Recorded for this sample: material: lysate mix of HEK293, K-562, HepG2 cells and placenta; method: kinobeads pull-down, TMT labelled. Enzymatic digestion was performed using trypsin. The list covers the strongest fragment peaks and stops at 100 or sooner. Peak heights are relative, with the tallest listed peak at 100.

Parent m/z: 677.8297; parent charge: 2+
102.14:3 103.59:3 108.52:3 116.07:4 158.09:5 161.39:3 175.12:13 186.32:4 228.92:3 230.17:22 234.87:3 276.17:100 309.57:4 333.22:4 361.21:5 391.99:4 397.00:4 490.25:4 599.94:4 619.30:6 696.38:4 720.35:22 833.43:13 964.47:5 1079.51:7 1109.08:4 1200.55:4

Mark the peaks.
175.12 y1 +R, 276.17 y2 +T, 361.21 b1 +(+229.16)-M, 490.25 b2 +E, 619.30 b3 +E, 720.35 b4 +T, 833.43 b5 +L, 964.47 b6 +M, 1079.51 b7 +D, 158.09 y1-NH3, 333.22 a1, 230.17 whole tag

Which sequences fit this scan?
1. (+229.16)-MEETLMDTR - very high, 99%

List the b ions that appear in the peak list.
b1, b2, b3, b4, b5, b6 and b7.

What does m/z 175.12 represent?
It is y1 at m/z 175.12: the last residue (R), charge 1+.

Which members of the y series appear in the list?
y1 and y2.

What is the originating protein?
Ephrin type-B receptor 1 (EPHB1, P54762), residues 18 to 26.